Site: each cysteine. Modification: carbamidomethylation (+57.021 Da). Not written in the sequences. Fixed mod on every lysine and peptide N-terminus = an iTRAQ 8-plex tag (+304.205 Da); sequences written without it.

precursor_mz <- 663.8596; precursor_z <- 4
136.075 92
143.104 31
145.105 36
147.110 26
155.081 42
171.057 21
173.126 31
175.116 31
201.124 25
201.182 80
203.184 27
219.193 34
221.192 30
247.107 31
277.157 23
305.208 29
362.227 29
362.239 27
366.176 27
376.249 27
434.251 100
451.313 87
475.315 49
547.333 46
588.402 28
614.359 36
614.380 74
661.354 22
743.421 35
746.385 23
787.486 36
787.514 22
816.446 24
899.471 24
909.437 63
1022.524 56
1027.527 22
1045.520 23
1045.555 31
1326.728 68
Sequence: EIDPGTQLYTVTSSLEYK
Estimated probability: 0.90
Elemental formula: C105[13C]14H190N26[15N]2O39
Calculated mass: 2651.4155 Da
Residues the ladder does not order: D3-G5, T6-Q7, L8-L15
Fragment annotation: 136.075 -> Y immonium, 434.251 -> b1, 451.313 -> y1, 547.333 -> b2, 614.380 -> y2, 743.421 -> y3, 816.446 -> b5, 899.471 -> b6-18, 1027.527 -> b7-18, 1045.555 -> b7

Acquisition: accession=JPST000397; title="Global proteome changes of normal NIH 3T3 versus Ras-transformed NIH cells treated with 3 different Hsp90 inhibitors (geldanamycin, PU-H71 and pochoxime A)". The biological material was derived from Mus musculus. Conditions of this sample: material: cultured fibroblast cells; time: 24 h treatment; medium: DMEM with 10% fetal bovine serum; mixed in run: normal NIH-3T3 and Ras-transformed NIH-3T3 cells treated with vehicle (DMSO), geldanamycin, PU-H71 or pochoxime A. Enzymatic digestion was performed using trypsin. The measurements were made on TripleTOF 5600.